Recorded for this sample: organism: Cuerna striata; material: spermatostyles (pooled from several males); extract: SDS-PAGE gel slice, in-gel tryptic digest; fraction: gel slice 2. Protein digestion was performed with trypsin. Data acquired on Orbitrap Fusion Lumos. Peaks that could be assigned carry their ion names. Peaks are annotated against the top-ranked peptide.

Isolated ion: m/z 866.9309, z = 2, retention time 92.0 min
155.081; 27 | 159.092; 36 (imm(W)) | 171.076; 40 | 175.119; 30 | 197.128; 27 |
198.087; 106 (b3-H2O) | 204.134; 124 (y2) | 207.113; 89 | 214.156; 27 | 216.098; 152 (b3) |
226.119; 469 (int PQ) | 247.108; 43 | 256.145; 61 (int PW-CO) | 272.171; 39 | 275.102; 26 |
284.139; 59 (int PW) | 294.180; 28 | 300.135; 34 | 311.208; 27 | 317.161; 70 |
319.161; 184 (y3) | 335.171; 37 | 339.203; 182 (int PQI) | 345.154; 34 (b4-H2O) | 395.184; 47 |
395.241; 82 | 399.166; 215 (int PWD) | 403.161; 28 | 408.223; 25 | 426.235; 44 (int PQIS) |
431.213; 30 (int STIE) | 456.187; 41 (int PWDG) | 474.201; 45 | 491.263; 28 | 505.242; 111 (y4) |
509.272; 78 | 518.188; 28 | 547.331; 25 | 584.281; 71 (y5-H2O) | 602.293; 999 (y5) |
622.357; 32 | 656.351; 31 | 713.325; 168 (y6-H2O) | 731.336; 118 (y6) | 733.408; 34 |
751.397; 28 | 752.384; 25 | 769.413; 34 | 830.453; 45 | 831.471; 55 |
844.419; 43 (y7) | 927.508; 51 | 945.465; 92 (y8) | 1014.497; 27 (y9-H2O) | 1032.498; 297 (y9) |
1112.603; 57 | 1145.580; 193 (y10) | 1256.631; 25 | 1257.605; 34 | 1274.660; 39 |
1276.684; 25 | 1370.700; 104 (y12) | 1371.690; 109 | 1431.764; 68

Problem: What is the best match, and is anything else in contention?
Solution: GASFPQISTIEPWDGK (near certain)

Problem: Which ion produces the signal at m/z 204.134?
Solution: The peak at m/z 204.134 is y2: the last 2 residues (GK), charge 1+.

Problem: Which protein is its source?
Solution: protein disulfide-isomerase (g.22439, A0A1B6GWW8, Cuerna arida), residues 349 to 364.

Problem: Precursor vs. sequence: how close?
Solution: Theoretical m/z 866.9307; mass error +0.3 ppm.

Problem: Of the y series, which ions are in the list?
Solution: y2, y3, y4, y5, y6, y7, y8, y9, y10 and y12.